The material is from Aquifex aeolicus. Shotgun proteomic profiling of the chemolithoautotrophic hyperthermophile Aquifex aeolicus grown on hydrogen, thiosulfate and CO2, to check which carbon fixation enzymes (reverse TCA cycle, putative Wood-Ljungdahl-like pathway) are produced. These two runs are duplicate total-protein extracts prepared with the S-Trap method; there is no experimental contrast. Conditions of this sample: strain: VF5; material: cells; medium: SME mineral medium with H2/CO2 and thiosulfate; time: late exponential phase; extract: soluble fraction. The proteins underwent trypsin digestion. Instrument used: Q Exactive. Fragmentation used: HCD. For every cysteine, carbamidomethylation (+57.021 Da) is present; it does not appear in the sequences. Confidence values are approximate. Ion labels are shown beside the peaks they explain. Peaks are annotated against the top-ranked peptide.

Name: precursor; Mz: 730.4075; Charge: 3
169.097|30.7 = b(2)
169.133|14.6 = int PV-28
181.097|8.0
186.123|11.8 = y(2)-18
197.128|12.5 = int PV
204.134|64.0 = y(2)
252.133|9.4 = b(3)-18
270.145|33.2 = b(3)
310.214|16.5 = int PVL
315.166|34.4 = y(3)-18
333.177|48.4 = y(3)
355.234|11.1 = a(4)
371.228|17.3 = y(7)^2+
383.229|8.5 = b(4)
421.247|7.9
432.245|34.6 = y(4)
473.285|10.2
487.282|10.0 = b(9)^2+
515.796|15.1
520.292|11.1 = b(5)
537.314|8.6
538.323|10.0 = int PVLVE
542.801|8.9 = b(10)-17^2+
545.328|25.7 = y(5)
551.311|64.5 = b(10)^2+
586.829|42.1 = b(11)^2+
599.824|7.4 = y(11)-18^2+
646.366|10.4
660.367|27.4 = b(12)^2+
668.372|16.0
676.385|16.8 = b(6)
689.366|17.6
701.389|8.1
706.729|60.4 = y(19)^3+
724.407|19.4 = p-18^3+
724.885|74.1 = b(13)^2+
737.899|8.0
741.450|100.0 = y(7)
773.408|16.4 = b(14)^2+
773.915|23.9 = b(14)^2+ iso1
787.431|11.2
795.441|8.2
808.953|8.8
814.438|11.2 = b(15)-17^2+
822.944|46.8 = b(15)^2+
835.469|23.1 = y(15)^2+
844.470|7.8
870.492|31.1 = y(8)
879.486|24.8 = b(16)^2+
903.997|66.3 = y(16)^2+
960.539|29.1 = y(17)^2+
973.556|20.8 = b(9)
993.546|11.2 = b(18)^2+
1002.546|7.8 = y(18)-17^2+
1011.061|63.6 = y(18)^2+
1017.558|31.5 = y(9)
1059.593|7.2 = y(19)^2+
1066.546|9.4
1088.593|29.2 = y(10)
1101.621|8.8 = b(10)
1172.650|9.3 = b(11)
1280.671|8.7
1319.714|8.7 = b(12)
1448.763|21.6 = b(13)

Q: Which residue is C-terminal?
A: Lysine (K)

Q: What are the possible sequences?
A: APTLHRPSIQAFEPVLVEGK
Reliability: very high